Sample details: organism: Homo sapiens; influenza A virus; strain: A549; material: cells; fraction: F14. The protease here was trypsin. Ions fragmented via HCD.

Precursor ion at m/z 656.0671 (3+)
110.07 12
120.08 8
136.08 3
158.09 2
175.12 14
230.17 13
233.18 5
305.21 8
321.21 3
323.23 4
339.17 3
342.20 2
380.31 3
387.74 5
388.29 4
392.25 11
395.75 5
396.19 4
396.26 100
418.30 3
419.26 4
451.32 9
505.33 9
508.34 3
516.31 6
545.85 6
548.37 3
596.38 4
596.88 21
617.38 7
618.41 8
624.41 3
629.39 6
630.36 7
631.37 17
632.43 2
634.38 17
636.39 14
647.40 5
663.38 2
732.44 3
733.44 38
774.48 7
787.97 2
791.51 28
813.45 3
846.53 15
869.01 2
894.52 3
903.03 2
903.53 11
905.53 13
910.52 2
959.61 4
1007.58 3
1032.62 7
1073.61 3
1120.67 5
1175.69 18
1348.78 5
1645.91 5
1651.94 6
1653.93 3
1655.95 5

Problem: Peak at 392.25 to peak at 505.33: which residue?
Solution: Taking the difference yields 113.08, in agreement with leucine or isoleucine (L/I), residue mass 113.08.

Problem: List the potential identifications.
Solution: (tmtpro)-SLLDILTDPSK(tmtpro)R 99%

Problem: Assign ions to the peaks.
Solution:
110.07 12 none
120.08 8 none
136.08 3 none
158.09 2 y1-NH3
175.12 14 y1
230.17 13 none
233.18 5 none
305.21 8 intact tag
321.21 3 none
323.23 4 none
339.17 3 none
342.20 2 internal-LLD
380.31 3 none
387.74 5 y4-NH3^2+
388.29 4 none
392.25 11 b1
395.75 5 none
396.19 4 none
396.26 100 y4^2+
418.30 3 none
419.26 4 none
451.32 9 none
505.33 9 b2
508.34 3 none
516.31 6 none
545.85 6 none
548.37 3 none
596.38 4 none
596.88 21 none
617.38 7 y8^2+
618.41 8 b3
624.41 3 none
629.39 6 none
630.36 7 none
631.37 17 none
632.43 2 none
634.38 17 none
636.39 14 none
647.40 5 none
663.38 2 none
732.44 3 none
733.44 38 b4
774.48 7 y4-NH3
787.97 2 y11^2+
791.51 28 y4
813.45 3 none
846.53 15 b5
869.01 2 none
894.52 3 none
903.03 2 none
903.53 11 none
905.53 13 none
910.52 2 none
959.61 4 b6
1007.58 3 y6
1032.62 7 none
1073.61 3 none
1120.67 5 y7
1175.69 18 b8
1348.78 5 y9
1645.91 5 none
1651.94 6 none
1653.93 3 none
1655.95 5 none